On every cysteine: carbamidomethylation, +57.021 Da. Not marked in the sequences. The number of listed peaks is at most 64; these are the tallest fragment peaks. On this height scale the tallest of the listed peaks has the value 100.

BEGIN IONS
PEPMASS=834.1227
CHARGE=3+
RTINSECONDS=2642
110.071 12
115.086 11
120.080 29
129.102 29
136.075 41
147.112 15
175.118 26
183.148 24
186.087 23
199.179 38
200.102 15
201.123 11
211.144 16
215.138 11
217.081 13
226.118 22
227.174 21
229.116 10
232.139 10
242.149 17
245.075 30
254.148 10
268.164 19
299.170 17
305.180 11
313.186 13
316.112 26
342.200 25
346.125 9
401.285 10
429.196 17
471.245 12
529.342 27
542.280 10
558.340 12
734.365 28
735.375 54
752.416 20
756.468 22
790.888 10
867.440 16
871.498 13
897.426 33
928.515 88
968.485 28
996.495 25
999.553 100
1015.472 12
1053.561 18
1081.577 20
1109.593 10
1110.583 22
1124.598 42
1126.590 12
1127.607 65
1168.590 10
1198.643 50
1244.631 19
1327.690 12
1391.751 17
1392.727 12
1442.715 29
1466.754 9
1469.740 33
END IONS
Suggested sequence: GALALVERNEAPLGIVYGSDAVASK, 0.90
Molecular formula: C110H182N30O36
Error: +5.2 ppm
Share of listed intensity explained: 20%
Bond coverage: 10 of 24
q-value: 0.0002
Order taken from the database: G1-L3, L5-E10, P12-G14, G18-V22, A23-S24
Peak labels: y1 = 147.112, y3 = 305.180, y8 = 734.365, y9 = 897.426, y10 = 996.495, b3 = 242.149, b4 = 313.186, b10 = 1053.561, b11 = 1124.598, b14 = 1391.751, y1-18 = 129.102, Y immonium = 136.075
Likely co-fragmented peptide: LLDEAQAGDNIGALLR [z=2] - y1 = 175.118, b2 = 227.174, b3 = 342.200, y3 = 401.285, b4 = 471.245, y5 = 529.342, b5 = 542.280, y7 = 756.468, y8 = 871.498, y9 = 928.515, y10 = 999.553, y11 = 1127.607, y12 = 1198.643, y13 = 1327.690, y14 = 1442.715

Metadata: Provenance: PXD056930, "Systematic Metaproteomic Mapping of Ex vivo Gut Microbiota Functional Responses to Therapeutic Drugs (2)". Experimental condition: organism: human gut metagenome; material: feces (ex vivo cultured gut microbiota). The digesting enzyme was trypsin. Mass spectrometer Orbitrap Exploris 480, fragmentation HCD.